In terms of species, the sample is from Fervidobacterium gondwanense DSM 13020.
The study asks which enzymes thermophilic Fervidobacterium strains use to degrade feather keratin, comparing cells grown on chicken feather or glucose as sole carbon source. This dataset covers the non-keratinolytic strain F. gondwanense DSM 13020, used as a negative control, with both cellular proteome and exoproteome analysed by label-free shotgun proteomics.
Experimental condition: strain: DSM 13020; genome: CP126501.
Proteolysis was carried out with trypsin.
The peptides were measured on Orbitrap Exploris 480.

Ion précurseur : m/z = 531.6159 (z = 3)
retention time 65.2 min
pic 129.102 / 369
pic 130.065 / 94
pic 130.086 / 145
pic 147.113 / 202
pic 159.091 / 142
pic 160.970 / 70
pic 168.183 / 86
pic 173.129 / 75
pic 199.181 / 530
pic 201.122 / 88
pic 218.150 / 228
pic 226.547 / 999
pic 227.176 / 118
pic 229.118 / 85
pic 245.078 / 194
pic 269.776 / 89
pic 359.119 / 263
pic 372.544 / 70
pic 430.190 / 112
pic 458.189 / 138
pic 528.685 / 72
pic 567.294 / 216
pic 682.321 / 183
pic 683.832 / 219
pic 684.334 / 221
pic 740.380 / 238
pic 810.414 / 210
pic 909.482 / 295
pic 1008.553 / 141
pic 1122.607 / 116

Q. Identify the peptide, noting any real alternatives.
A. ILDENVVKDYWAK (prob. 99%)

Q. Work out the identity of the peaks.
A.
199.181 → a2
129.102 → y1-H2O
909.482 → y7
359.119 → int DEN
740.380 → y12^2
218.150 → y2
684.334 → y11^2+i
683.832 → y11^2
567.294 → y4
810.414 → y6
147.113 → y1
245.078 → int DE
682.321 → y5
130.086 → y1-NH3
159.091 → imm. W
1008.553 → y8
458.189 → int DENV
227.176 → b2
201.122 → y2-NH3
229.118 → int LD

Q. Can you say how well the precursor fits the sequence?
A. From the calculated m/z, 531.6155, an error of +0.8 ppm follows.

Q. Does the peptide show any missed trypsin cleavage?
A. Cleavage did not occur after K8; the total is 1.